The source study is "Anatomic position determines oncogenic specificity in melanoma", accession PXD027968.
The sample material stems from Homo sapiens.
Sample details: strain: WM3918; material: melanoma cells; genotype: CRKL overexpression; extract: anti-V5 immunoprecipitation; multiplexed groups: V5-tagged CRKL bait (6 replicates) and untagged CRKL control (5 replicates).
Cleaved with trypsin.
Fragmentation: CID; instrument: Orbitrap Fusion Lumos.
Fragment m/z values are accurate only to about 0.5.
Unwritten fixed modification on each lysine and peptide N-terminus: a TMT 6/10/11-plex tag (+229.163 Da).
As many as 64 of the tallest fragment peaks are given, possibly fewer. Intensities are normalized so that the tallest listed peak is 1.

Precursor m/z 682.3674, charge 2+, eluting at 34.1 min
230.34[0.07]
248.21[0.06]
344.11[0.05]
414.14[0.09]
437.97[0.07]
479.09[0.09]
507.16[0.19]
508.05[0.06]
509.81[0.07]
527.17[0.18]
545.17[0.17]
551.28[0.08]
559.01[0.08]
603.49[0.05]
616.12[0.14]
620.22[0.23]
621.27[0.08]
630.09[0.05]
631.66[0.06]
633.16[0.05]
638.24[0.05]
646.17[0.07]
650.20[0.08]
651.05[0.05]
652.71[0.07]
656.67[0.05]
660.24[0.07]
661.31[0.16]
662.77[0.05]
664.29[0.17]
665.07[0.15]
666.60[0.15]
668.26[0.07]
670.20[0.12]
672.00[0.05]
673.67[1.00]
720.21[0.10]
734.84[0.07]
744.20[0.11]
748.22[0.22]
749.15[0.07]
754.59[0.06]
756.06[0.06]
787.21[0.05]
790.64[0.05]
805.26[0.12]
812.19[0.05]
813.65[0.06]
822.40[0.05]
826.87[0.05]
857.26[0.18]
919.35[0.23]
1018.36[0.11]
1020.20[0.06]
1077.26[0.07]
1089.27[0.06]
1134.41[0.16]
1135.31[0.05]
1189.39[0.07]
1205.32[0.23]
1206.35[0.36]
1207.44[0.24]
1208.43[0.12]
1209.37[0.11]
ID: GGYLQGNVNGR
Conf.: very strong
Mods: only the fixed ones | Formula: C55[13C]4H95N18[15N]O18 | Monoisotopic mass: 1362.7207 Da | Precursor mass error: -0.3 ppm | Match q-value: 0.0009 | Protein: Cystine/glutamate transporter (SLC7A11, Q9UPY5) | Location: 13-23 | Order not fixed by the main ion series: G1-G2, N9-G10
Marked peaks:
ion	m/z
y6	616.12
y7 +Q	744.20
y8 +L	857.26
b2 +GG	344.11
b3 +Y	507.16
b4 +L	620.22
b5 +Q	748.22
b6 +G	805.26
b7 +N	919.35
b8 +V	1018.36
b10 +NG	1189.39
b6-H2O	787.21
a3	479.09
precursor-H2O++	673.67
b3 isotope	508.05
b4 isotope	621.27
b5 isotope	749.15